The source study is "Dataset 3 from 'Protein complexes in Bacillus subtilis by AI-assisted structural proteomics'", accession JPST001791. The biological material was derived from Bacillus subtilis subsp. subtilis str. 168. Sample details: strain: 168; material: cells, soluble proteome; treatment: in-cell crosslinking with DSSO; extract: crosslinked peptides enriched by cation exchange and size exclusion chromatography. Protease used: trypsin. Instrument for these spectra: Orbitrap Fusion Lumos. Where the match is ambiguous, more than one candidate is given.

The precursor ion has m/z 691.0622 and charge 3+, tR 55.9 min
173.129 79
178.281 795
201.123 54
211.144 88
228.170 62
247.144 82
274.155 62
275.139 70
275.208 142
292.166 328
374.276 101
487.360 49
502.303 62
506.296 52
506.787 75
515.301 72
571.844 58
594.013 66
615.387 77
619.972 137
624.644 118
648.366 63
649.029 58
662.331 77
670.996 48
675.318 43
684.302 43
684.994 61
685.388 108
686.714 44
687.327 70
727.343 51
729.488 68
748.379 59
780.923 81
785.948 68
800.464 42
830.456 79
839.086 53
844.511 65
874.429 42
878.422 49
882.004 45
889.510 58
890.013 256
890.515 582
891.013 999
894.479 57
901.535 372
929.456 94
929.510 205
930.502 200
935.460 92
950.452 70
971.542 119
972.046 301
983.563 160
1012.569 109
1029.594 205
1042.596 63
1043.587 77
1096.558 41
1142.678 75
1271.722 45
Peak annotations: y2 (275.208), y3 (374.276), y4 (487.360), y6 (729.488), y7 (844.511), y8 (901.535), y9 (1029.594), y9 2+ (515.301), y10 (1142.678), y10 2+ (571.844), y11 (1271.722), y16 2+ (890.515), y16 3+ (594.013), y17 2+ (972.046), y17 3+ (648.366), b2 (292.166), b4 (502.303), b5 (615.387), b7 (800.464), b8 (929.510), b9 (1042.596), y9-NH3 (1012.569), y9-H2O 2+ (506.296), y9-NH3 2+ (506.787), y16-NH3 2+ (882.004), b2-H2O (274.155), b2-NH3 (275.139), prec-NH3 3+ (685.388), int. PL (211.144), int. VK (228.170), y16 2+ isotope (891.013)
Suggested sequence: KYPLLNAEIQGDELIVKK
P(correct): 99%
Other contenders: nothing close
Modifications: none
Chemical formula: C95H159N23O28
Share of listed intensity explained: 58%
Bonds covered: 13 of 17
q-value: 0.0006
Protein: Dihydrolipoyllysine-residue succinyltransferase component of 2-oxoglutarate dehydrogenase complex (odhB, P16263)
Protein positions: 259-276
Precursor neutral mass: 2070.165 Da
Order not fixed by the main ion series: P3-L4, N6-A7, E13-L14